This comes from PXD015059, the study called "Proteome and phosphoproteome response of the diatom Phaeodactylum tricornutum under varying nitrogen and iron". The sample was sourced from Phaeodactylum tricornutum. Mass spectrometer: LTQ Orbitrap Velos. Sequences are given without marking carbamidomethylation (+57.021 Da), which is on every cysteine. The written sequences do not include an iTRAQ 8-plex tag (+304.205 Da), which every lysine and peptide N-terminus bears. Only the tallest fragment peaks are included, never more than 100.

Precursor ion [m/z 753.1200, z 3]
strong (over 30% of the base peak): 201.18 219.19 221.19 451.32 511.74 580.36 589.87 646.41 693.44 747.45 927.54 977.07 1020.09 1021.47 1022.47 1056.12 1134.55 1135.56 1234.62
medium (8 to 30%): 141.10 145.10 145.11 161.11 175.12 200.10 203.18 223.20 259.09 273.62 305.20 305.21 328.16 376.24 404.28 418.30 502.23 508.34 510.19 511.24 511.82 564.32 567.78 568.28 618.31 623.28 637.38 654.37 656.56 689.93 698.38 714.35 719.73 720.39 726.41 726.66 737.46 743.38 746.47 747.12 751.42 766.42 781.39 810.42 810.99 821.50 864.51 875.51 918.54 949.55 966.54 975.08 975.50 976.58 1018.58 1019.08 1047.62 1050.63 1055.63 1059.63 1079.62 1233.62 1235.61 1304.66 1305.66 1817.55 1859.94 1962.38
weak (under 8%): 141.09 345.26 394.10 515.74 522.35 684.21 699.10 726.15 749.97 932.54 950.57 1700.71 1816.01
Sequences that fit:
#1 VGKEGVISLEEGK | high
Modifications: only the fixed ones | Share of listed intensity explained: 25% | Residues the ladder does not order: G2-E4, G5-V6
Fragment matches: 451.32 -> y1, 589.87 -> b6^2, 646.41 -> b7^2, 927.54 -> y12^2, 747.45 -> precursor-NH3^3, 966.54 -> y6, 508.34 -> y2, 875.51 -> b11^2, 766.42 -> y4, 689.93 -> b8^2, 746.47 -> b9^2, 810.99 -> b10^2, 918.54 -> y12-H2O^2, 404.28 -> b1, 511.82 -> b4^2, 637.38 -> y3, 747.12 -> precursor-H2O^3, 1079.62 -> y7, 305.21 -> intact tag, 737.46 -> b9-H2O^2